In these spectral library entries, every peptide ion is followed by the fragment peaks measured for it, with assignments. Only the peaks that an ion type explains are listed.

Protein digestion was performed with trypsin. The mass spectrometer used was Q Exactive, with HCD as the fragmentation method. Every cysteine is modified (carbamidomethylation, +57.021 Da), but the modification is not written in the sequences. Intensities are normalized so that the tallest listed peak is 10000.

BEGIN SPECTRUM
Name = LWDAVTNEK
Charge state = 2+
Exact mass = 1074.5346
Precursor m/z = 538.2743
ProductMz & Height & ion \\
129.1025 & 3240 & y_1-H2O \\
130.0867 & 1549 & y_1-NH3 \\
147.1129 & 2664 & y_1 \\
159.0920 & 5210 & imm. W \\
258.1451 & 2249 & y_2-H2O \\
272.1762 & 8726 & a_2 \\
276.1551 & 1368 & y_2 \\
286.1395 & 1819 & internal DAV \\
300.1711 & 2502 & b_2 \\
315.1659 & 460 & internal VTN \\
345.1409 & 1360 & internal TNE \\
373.1694 & 1306 & y_3-NH3 \\
387.1868 & 962 & internal DAVT \\
390.1989 & 3355 & y_3 \\
415.1964 & 1326 & b_3 \\
474.2202 & 1325 & y_4-NH3 \\
491.2465 & 6335 & y_4 \\
590.3155 & 2851 & y_5 \\
661.3514 & 4141 & y_6 \\
758.3693 & 564 & y_7-H2O \\
759.3596 & 603 & y_7-NH3 \\
776.3788 & 10000 & y_7 \\
945.4301 & 714 & y_8-NH3 \\
962.4633 & 2190 & y_8 \\
END SPECTRUM
Reliability: 99%